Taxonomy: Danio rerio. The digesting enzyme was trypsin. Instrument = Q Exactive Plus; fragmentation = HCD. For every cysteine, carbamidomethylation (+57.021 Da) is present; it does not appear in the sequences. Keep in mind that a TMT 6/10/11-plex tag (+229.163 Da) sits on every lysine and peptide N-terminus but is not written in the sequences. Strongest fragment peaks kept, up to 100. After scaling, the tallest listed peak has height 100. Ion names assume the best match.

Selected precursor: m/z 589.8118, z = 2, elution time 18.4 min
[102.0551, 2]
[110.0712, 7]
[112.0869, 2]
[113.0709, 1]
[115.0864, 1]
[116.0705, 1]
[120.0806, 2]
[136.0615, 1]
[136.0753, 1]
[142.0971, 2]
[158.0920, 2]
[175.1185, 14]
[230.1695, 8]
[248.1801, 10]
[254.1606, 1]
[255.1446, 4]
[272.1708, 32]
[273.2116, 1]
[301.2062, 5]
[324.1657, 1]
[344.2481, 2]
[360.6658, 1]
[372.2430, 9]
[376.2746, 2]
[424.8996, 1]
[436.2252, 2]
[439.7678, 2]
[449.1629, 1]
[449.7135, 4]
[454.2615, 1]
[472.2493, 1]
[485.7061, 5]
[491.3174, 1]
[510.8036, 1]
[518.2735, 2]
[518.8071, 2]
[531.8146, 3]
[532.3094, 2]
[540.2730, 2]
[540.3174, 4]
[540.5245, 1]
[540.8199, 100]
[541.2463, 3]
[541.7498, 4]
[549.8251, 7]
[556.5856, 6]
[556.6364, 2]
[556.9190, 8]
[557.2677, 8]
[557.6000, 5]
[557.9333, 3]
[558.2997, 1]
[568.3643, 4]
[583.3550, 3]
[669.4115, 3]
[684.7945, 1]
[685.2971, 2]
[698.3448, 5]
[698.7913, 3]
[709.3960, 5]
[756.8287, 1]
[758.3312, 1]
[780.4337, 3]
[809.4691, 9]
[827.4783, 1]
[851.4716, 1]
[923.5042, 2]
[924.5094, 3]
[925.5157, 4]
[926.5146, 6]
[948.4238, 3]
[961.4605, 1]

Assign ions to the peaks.
m/z 112.0869: R-NH3 immonium
m/z 158.0920: y1-NH3
m/z 175.1185: y1
m/z 230.1695: cleaved tag
m/z 254.1606: y2-H2O
m/z 255.1446: y2-NH3
m/z 272.1708: y2
m/z 273.2116: a1
m/z 301.2062: b1
m/z 344.2481: a2
m/z 372.2430: b2
m/z 540.8199: p-H3PO4++
m/z 568.3643: b4
m/z 669.4115: b5
m/z 709.3960: y7-H3PO4
m/z 780.4337: y8-H3PO4
m/z 809.4691: b7-H3PO4

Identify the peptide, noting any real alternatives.
AAPVTAS[+79.9663]PR 99%